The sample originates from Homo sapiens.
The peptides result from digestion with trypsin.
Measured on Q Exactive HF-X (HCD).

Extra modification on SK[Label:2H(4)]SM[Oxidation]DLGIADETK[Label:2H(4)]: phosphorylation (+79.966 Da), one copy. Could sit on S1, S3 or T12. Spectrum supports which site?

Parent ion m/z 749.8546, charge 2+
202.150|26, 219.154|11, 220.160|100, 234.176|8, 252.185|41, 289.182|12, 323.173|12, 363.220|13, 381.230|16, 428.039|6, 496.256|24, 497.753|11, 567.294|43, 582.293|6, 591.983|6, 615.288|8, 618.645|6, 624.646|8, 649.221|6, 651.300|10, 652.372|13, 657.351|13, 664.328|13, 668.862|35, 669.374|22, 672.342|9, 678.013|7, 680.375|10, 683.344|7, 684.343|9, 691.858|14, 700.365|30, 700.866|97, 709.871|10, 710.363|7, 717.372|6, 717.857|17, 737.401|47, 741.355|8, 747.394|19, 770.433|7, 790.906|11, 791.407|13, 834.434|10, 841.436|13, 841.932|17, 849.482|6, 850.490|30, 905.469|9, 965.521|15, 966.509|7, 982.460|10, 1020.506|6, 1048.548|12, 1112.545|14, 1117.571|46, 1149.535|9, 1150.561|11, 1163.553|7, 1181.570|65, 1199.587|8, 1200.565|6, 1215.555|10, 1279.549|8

The site turns out to be S3: SK[Label:2H(4)]S[Phospho]M[Oxidation]DLGIADETK[Label:2H(4)]. b2 at 220.160 and y11 at 1279.549 can be explained by S3 but not by S1. The ions y2 at 252.185, y5 at 567.294 and y7 at 737.401 fit S3 and not T12.

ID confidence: confident
Ions assigned:
* 220.160 = b2
* 700.866 = precursor-H3PO4++
* 1181.570 = y11-H3PO4
* 737.401 = y7
* 567.294 = y5
* 252.185 = y2
* 850.490 = y8
* 202.150 = b2-H2O
* 496.256 = y4
* 717.857 = precursor-CH4SO++
* 381.230 = y3
* 965.521 = y9
* 1112.545 = y10
* 363.220 = y3-H2O
* 657.351 = y12-H3PO4++
* 664.328 = b6-H3PO4
* 1048.548 = y10-CH4SO
* 289.182 = b3-H3PO4
* 834.434 = b8-H3PO4
* 680.375 = y6
* 1215.555 = y11-CH4SO
* 1149.535 = b11-H3PO4
* 905.469 = b9-H3PO4
* 234.176 = y2-H2O
* 1279.549 = y11
* 1020.506 = b10-H3PO4
* 649.221 = b5